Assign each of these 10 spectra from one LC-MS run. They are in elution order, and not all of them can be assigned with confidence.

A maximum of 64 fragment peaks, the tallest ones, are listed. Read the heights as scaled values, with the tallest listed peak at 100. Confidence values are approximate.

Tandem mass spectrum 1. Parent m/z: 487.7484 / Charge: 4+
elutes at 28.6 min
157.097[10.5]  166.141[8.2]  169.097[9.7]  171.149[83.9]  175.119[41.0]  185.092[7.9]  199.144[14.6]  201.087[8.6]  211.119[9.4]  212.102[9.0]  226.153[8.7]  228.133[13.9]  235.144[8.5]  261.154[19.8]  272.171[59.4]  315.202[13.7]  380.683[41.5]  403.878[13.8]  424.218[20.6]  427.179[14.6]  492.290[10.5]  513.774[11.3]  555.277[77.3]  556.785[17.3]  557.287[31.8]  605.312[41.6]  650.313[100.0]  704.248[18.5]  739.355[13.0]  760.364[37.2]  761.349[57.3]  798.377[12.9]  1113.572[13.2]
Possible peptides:
1. KPAEEPSPSAGEARPEPAK [0.90]
Identified fragments:
315.20  y3
556.79  y11++
605.31  y12++
403.88  y12+++
226.15  b2
555.28  b5
739.36  b7
427.18  internal PAEE

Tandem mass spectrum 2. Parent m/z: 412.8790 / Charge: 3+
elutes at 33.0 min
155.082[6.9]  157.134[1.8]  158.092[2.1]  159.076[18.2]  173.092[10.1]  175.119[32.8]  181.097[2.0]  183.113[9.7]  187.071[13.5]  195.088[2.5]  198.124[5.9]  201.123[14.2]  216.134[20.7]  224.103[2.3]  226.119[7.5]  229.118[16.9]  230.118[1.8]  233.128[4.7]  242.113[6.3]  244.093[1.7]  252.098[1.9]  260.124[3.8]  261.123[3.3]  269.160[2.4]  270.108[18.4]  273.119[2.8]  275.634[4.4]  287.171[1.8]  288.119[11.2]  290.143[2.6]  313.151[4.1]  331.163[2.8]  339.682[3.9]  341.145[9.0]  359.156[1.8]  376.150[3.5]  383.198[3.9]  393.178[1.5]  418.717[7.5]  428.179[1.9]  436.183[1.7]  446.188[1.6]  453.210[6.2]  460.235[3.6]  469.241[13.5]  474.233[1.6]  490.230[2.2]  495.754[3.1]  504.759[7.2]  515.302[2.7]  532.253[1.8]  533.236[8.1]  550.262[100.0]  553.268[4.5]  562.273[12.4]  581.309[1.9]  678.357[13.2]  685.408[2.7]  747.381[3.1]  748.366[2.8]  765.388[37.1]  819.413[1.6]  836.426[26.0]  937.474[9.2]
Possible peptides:
1. IDATASKPYDR [0.99]
Identified fragments:
175.12  y1
290.14  y2
453.21  y3
550.26  y4
275.63  y4++
678.36  y5
339.68  y5++
765.39  y6
383.20  y6++
836.43  y7
418.72  y7++
937.47  y8
469.24  y8++
504.76  y9++
562.27  y10++
229.12  b2
158.09  y1-NH3
273.12  y2-NH3
436.18  y3-NH3
532.25  y4-H2O
533.24  y4-NH3
747.38  y6-H2O
748.37  y6-NH3
460.24  y8-H2O++
495.75  y9-H2O++
553.27  y10-H2O++
201.12  a2
155.08  internal AT-H2O
159.08  internal AS
173.09  internal AT
187.07  internal DA
198.12  internal SK-H2O
216.13  internal SK
233.13  internal PY-CO
242.11  internal TAS-H2O
260.12  internal TAS
261.12  internal PY
269.16  internal ASK-H2O
270.11  internal DAT-H2O
287.17  internal ASK
288.12  internal DAT
331.16  internal ATAS
359.16  internal DATA
376.15  internal PYD

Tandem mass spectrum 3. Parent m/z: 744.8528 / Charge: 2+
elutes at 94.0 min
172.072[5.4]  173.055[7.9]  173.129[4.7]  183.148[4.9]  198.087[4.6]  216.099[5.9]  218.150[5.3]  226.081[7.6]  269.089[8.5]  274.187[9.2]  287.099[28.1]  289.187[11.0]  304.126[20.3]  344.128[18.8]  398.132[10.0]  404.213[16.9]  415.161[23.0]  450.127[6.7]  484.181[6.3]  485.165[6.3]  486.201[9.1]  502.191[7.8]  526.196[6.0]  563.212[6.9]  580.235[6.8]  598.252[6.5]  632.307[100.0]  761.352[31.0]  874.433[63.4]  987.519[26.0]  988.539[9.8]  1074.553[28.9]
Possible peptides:
1. DGNQSLIEPMDAAK [0.99]
Identified fragments:
218.15  y2
289.19  y3
404.21  y4
632.31  y6
761.35  y7
874.43  y8
987.52  y9
1074.55  y10
173.06  b2
287.10  b3
415.16  b4
502.19  b5
269.09  b3-H2O
398.13  b4-NH3
484.18  b5-H2O
485.17  b5-NH3
598.25  b6-NH3
172.07  internal GN
198.09  internal QS-H2O
216.10  internal QS
344.13  internal PMD
486.20  internal PMDAA

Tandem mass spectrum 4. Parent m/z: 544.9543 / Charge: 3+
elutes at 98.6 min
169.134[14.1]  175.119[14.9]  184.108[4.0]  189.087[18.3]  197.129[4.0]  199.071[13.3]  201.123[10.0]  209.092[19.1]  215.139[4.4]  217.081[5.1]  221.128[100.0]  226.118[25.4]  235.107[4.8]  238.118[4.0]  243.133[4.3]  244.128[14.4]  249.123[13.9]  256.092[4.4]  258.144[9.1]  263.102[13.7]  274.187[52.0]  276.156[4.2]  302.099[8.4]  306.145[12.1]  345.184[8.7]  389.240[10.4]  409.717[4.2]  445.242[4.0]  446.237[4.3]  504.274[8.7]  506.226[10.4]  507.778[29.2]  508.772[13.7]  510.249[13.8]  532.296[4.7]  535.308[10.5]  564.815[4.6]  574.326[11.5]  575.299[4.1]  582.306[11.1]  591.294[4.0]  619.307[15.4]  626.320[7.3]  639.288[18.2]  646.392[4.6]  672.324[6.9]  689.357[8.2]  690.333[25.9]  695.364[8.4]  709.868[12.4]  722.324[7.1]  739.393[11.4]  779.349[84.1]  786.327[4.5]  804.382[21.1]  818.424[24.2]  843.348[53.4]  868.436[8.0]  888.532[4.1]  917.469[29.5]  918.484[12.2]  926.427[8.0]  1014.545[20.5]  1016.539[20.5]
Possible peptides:
1. DKFDIPVKDADLEK [0.99]
Identified fragments:
276.16  y2
389.24  y3
504.27  y4
575.30  y5
690.33  y6
818.42  y7
409.72  y7++
1014.55  y9
507.78  y9++
695.36  y12++
244.13  b2
506.23  b4
619.31  b5
258.14  y2-H2O
672.32  y6-H2O
226.12  b2-H2O
302.10  internal DAD

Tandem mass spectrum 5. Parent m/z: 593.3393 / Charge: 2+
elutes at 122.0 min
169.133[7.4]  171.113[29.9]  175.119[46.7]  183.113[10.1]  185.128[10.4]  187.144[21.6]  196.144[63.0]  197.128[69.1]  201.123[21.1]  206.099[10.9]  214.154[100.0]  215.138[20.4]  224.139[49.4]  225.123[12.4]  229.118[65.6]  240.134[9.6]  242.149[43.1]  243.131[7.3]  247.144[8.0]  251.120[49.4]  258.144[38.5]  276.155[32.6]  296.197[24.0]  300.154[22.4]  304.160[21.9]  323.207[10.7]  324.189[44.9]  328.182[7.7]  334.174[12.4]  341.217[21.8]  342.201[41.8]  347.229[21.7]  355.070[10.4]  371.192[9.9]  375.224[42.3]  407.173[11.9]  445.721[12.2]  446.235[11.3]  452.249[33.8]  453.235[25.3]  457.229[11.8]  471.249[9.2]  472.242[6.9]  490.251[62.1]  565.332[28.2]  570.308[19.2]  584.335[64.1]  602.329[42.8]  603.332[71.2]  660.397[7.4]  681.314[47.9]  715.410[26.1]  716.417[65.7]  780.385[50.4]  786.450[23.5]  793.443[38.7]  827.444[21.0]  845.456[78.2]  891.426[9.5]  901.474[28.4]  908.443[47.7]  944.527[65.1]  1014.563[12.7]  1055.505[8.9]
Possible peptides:
1. QLVEIIDVEK [0.99]
Identified fragments:
276.16  y2
375.22  y3
490.25  y4
603.33  y5
716.42  y6
845.46  y7
944.53  y8
242.15  b2
341.22  b3
258.14  y2-H2O
472.24  y4-H2O
827.44  y7-H2O
224.14  b2-H2O
225.12  b2-NH3
323.21  b3-H2O
324.19  b3-NH3
452.25  b4-H2O
453.24  b4-NH3
565.33  b5-H2O
793.44  b7-H2O
214.15  a2
584.34  precursor-H2O++
201.12  internal VE-CO
229.12  internal VE
342.20  internal LVE
457.23  internal IDVE
Further peaks fit a co-eluting peptide: MFQVTFEER (2+), giving y1 175.12, y2 304.16, b3 407.17, y5 681.31, y6 780.39, y7 908.44

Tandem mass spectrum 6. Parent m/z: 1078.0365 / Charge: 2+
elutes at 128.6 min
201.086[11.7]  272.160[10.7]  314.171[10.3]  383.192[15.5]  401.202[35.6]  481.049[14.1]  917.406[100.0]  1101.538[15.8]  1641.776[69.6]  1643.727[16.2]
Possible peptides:
1. SLAELPDGATVAIPNEGSNSGR [0.60]
2. other [0.40]
Identified fragments:
917.41  y9
1641.78  y17
272.16  b3
401.20  b4
383.19  b4-H2O
201.09  internal AE
314.17  internal LAE

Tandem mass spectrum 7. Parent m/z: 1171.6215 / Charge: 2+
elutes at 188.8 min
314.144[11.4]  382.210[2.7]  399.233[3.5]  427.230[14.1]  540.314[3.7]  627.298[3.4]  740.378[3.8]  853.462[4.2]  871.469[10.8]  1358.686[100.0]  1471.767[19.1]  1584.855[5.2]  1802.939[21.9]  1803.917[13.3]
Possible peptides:
1. GQQLISMLIPESGAQILTASER [0.90]
Identified fragments:
1358.69  y13
1471.77  y14
1584.86  y15
1802.94  y17
314.14  b3
427.23  b4
540.31  b5
871.47  b8
740.38  b7-H2O
853.46  b8-H2O
399.23  a4

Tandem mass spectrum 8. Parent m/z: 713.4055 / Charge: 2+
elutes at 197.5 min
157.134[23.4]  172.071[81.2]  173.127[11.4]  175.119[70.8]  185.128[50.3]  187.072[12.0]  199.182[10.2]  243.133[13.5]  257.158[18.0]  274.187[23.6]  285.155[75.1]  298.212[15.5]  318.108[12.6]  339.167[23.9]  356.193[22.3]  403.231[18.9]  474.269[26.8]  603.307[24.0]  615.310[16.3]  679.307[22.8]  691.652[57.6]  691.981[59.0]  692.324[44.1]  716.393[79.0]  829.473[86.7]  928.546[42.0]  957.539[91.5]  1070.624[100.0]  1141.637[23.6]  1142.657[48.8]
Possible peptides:
1. GNLALQILEAVER [0.99]
Identified fragments:
175.12  y1
403.23  y3
474.27  y4
603.31  y5
716.39  y6
829.47  y7
957.54  y8
1070.62  y9
1141.64  y10
172.07  b2
285.16  b3
356.19  b4
339.17  b4-NH3
257.16  a3
157.13  internal LA-CO
185.13  internal LA
243.13  internal LE
298.21  internal LAL

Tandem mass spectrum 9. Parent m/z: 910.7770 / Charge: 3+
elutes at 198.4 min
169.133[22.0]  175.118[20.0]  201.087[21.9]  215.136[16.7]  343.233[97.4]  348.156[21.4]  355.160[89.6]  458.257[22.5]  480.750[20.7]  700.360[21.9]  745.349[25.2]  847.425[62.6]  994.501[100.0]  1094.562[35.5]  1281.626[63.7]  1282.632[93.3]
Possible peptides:
1. EAFSVDLPEQYAVGMVFFNQDPVK [0.90]
Identified fragments:
343.23  y3
458.26  y4
700.36  y6
847.43  y7
994.50  y8
1281.63  y11
201.09  b2
348.16  b3
355.16  internal PEQ
1282.63  y11 iso1

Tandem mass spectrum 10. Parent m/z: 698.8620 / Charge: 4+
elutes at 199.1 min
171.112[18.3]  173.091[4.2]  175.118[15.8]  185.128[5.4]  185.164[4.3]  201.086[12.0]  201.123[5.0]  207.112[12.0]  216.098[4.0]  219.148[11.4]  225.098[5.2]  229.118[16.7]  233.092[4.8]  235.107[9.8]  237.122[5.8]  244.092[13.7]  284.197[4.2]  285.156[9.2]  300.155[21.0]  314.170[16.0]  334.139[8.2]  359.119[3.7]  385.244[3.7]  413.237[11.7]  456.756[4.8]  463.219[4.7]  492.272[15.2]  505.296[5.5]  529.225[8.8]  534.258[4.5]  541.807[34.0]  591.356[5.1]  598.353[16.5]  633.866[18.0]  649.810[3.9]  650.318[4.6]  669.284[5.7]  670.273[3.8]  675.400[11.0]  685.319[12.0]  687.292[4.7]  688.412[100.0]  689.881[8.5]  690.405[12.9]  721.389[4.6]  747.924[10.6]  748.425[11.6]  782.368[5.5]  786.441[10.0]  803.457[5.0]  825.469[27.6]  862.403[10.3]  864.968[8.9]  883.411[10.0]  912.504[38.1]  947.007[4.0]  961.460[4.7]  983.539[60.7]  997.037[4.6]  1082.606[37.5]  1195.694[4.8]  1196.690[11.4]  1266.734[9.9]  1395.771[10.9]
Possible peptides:
1. AVNEDGTLTYSFVEALVASHPGFIVR [0.99]
Identified fragments:
175.12  y1
591.36  y5
688.41  y6
825.47  y7
413.24  y7++
912.50  y8
456.76  y8++
983.54  y9
492.27  y9++
1082.61  y10
541.81  y10++
1195.69  y11
598.35  y11++
1266.73  y12
633.87  y12++
1395.77  y13
747.92  y14++
864.97  y16++
997.04  y18++
171.11  b2
285.16  b3
529.23  b5
687.29  b7
689.88  y13-NH3++
669.28  b7-H2O
670.27  b7-NH3
782.37  b8-H2O
883.41  b9-H2O
173.09  internal EA-CO
185.13  internal AL
201.09  internal EA
201.12  internal VE-CO
207.11  internal SF-CO
216.10  internal NE-CO
225.10  internal SH
229.12  internal VE
235.11  internal SF
244.09  internal NE
284.20  internal ALV
300.16  internal VEA
314.17  internal EAL
359.12  internal NED
463.22  internal SFVE
748.43  y14++ iso1

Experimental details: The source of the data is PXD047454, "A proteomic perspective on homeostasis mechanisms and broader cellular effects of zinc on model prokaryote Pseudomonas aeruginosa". The sample was prepared from Pseudomonas aeruginosa PAO1. The sample: material: cells; medium: M9 minimal medium; time: 16 h (mid-log phase). Proteolysis: trypsin. Measured on Q Exactive.